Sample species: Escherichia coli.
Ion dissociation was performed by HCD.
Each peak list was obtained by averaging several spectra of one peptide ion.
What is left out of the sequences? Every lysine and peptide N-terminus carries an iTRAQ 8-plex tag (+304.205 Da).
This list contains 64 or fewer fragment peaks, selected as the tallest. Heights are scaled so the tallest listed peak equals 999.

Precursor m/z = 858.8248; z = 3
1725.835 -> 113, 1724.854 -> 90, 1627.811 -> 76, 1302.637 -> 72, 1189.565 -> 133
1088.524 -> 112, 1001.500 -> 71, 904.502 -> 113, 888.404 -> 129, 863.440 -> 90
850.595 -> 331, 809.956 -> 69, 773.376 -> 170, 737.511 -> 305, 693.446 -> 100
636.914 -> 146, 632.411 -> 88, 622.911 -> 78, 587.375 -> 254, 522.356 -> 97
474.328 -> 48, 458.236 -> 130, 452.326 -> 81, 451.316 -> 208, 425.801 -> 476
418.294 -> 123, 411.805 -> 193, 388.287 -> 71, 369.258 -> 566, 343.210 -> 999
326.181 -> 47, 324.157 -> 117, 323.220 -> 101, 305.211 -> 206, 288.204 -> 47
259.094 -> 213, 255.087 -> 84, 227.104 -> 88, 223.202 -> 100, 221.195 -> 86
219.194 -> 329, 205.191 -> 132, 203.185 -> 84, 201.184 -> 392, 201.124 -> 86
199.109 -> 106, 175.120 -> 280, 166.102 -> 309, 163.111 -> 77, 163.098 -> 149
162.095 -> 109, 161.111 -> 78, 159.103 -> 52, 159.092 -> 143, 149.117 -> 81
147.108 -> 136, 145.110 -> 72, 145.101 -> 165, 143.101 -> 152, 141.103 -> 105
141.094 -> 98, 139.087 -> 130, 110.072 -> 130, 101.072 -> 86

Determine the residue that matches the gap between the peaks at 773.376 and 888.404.
Between the peaks lies a gap of 115.028, matching asparagine (N) with deamidation, for which the residue mass is 115.027.

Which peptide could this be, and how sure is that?
1. KIPPEVLTSLN(deam)SIDDPAR 99%

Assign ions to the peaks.
175.120 (y1), 199.109 (internal PE-CO), 201.124 (internal SL), 227.104 (internal PE), 305.211 (whole tag), 324.157 (internal PPE), 326.181 (y3-NH3), 343.210 (y3), 369.258 (b1^2+), 425.801 (b2^2+), 458.236 (y4), 474.328 (b3^2+), 587.375 (b5^2+), 636.914 (b6^2+), 693.446 (b7^2+), 737.511 (b1), 773.376 (y7), 850.595 (b2), 888.404 (y8), 1088.524 (y10), 1189.565 (y11), 1302.637 (y12), 1627.811 (y15), 1724.854 (y16), 1725.835 (y16 M+1)

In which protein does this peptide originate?
Lon protease (lon, P0A9M0), residues 147 to 164.

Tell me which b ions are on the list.
b1, b2, b3, b5, b6 and b7.